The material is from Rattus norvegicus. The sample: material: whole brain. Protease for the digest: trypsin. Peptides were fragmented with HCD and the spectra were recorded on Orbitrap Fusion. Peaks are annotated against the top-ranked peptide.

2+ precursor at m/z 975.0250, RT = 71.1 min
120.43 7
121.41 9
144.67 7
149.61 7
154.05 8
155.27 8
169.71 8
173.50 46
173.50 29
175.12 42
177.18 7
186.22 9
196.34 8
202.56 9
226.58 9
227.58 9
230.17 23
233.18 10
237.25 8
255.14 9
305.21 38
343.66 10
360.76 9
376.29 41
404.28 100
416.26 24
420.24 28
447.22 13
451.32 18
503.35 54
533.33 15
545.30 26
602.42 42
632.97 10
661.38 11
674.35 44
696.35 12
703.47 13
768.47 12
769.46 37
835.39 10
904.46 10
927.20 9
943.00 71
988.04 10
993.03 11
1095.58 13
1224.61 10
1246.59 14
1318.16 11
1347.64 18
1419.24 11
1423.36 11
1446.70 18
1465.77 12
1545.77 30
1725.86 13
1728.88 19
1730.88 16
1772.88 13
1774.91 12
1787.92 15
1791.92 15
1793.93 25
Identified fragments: 175.12 = y1; 416.26 = y3; 545.30 = y4; 674.35 = y5; 1246.59 = y10; 1347.64 = y11; 1446.70 = y12; 1545.77 = y13; 404.28 = b1; 503.35 = b2; 602.42 = b3; 703.47 = b4; 376.29 = a1; 305.21 = whole tag
Interpretation: [TMTpro]-VVVTVEQTDEELQR [0.99]
PTMs: a TMTpro tag on the N-terminus
Monoisotopic mass: 1948.0438 Da
Precursor error: -4.3 ppm
Share of listed intensity explained: 41%
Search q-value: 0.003
From protein: Serine palmitoyltransferase 1 (Sptlc1, D4A2H2)
Residues: 446-459
Protein's organism: Rattus norvegicus
Neutral mass: 1948.035 Da
Order not shown by the fragments: V5-D9, L12-Q13